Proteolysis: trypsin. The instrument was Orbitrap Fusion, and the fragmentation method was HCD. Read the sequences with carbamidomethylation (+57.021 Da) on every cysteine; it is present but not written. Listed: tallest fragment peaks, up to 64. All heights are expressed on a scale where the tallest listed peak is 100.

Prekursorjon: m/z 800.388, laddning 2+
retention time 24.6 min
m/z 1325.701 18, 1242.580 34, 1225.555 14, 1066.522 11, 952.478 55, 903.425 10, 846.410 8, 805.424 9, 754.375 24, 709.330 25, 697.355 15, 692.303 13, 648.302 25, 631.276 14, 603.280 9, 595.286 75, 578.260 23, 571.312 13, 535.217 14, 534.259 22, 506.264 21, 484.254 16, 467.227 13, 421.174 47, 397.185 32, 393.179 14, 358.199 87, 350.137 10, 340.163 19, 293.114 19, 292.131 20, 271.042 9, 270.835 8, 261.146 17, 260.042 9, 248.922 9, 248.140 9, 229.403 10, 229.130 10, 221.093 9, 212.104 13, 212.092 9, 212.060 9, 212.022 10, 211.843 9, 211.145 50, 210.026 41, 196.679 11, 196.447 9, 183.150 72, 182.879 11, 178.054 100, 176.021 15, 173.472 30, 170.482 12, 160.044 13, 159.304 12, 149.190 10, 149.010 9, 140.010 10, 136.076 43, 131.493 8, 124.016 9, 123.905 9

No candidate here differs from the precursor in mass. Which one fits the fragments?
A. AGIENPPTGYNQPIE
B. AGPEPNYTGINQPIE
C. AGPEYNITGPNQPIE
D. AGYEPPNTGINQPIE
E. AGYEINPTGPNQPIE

Best fit: E
Number of matched b and y ions: 3 for A, 3 for B, 7 for C, 5 for D and 13 for E.

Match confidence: very strong
Identified fragments:
y2: 261.15
y3: 358.20
y6: 697.36
y7: 754.38
y9: 952.48
y10: 1066.52
b3: 292.13
b4: 421.17
b5: 534.26
b6: 648.30
b8: 846.41
b9: 903.43
b12: 1242.58
b6-NH3: 631.28
b12-NH3: 1225.56
a4: 393.18
a5: 506.26
int PNQ: 340.16
int GYE: 350.14
int GPNQ: 397.19
int PTGPN: 467.23
int PTGPNQ: 595.29
Y immonium: 136.08